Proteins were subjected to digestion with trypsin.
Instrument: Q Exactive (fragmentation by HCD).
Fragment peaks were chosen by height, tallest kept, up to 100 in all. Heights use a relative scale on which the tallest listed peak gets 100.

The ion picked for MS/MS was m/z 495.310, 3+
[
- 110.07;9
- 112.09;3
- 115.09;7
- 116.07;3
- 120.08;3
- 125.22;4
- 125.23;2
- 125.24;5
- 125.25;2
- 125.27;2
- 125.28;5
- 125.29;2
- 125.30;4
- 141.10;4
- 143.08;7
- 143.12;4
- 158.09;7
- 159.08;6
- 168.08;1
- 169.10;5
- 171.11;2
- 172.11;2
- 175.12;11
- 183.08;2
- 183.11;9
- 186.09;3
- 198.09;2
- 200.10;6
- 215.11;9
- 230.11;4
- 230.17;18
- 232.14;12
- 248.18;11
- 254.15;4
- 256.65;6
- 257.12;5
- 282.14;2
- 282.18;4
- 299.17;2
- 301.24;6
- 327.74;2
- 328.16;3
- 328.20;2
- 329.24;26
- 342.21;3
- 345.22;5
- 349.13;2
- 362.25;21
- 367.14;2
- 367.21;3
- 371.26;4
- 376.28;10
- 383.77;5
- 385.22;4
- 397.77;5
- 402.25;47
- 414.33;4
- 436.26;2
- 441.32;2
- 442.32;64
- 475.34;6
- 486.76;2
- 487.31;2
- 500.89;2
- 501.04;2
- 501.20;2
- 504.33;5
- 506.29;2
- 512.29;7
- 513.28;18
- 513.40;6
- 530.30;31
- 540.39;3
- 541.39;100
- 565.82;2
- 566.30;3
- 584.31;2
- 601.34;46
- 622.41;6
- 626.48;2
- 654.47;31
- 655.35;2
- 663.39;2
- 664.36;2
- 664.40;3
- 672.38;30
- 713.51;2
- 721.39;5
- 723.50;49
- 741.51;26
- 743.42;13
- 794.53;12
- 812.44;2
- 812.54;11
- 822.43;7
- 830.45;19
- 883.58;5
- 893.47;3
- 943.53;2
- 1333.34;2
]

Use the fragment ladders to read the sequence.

Neutral precursor mass: 1482.908 Da, from m/z 495.310 at charge 3+.

y-ion series, C-terminus onward, starting at 19.018 (water plus a proton):
y1 175.12: +156.10 = R
y2 232.14: +57.02 = G
y3 345.22: +113.08 = L/I
y4 402.25: +57.03 = G
y5 530.30: +128.05 = Q
y6 601.34: +71.04 = A
y7 672.38: +71.04 = A
y8 743.42: +71.04 = A
y9 830.45: +87.03 = S
y10 943.53: +113.08 = L/I
Mass difference, last y ion to MH+: 540.39 = a stretch that the mass alone does not identify

From a start of one proton (1.007), the b ions read from the N-terminal end:
b1 329.24: +328.23 = V with the terminal +229.16
b2 442.32: +113.08 = L/I
b3 541.39: +99.07 = V
b4 654.47: +113.08 = L/I
b5 741.51: +87.04 = S
b6 812.54: +71.03 = A
b7 883.58: +71.04 = A

The matched peptide reads [+229.1629]-VIVLSAAAQGIGR and has a calculated mass of 1482.909 Da. The mass differences alone cannot distinguish L from I.

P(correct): 99%
Ions assigned:
112.09 Imm-R-NH3
115.09 internal-AA-CO
143.08 internal-AA
143.12 internal-GI-CO
158.09 y1-NH3+
159.08 internal-SA
171.11 internal-GI
172.11 internal-AQ-CO
175.12 y1+
186.09 internal-QG
200.10 internal-AQ
215.11 y2-NH3+
230.11 internal-SAA
230.17 tag ion
232.14 y2+
257.12 internal-AQG
299.17 internal-QGI
301.24 a1+
328.16 internal-AAQG
328.20 y3-NH3+
329.24 b1+
345.22 y3+
385.22 y4-NH3+
402.25 y4+
414.33 a2+
442.32 b2+
513.28 y5-NH3+
513.40 a3+
530.30 y5+
541.39 b3+
584.31 y6-NH3+
601.34 y6+
626.48 a4+
654.47 b4+
655.35 y7-NH3+
672.38 y7+
713.51 a5+
723.50 b5-H2O+
741.51 b5+
743.42 y8+
794.53 b6-H2O+
812.44 y9-H2O+
812.54 b6+
830.45 y9+
883.58 b7+
943.53 y10+